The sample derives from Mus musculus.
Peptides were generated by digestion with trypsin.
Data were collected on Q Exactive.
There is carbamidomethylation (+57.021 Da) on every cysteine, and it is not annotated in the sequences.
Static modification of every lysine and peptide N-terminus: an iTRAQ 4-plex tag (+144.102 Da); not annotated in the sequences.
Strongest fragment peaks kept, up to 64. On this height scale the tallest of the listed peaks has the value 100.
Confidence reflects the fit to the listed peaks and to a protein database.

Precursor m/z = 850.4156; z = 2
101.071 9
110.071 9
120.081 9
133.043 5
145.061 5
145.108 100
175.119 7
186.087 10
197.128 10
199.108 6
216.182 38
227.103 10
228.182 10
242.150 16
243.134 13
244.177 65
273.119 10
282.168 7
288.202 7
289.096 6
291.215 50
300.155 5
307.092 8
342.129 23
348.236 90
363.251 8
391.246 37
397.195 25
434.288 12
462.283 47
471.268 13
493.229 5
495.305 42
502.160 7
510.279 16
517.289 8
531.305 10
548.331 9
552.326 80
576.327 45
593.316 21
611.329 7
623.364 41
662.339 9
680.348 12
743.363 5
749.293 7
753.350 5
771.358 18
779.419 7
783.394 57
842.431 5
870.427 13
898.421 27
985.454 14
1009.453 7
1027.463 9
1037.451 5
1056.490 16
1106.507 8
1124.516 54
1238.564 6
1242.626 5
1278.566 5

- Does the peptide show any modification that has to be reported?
  None to report.

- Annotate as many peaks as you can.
  y1 +K (291.22), y2 +G (348.24), y3 +F (495.31), y4 +G (552.33), y5 +A (623.36), y6 +C (783.39), y7 +D (898.42), y8 +E (1027.46), y9 +P (1124.52), y10 +N (1238.56), b1 +V (244.18), b2 +F (391.25), b3 +A (462.28), b4 +N (576.33), y8-H2O (1009.45), y9-H2O (1106.51), a1 (216.18), a2 (363.25), a3 (434.29), a4 (548.33), internal AN (186.09), internal PE-CO (199.11), internal PE (227.10), internal CAG (289.10), internal PED (342.13), internal PEDC (502.16), immonium F (120.08), immonium C(cam) (133.04), whole tag (145.11)

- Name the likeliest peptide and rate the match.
  VFANPEDCAGFGK
Probability: 0.90
Also possible: -

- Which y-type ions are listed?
  y1, y2, y3, y4, y5, y6, y7, y8, y9 and y10.

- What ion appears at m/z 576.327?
  m/z 576.327, ion b4, the first 4 residues (VFAN), charge 1+.

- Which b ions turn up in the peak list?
  b1, b2, b3 and b4.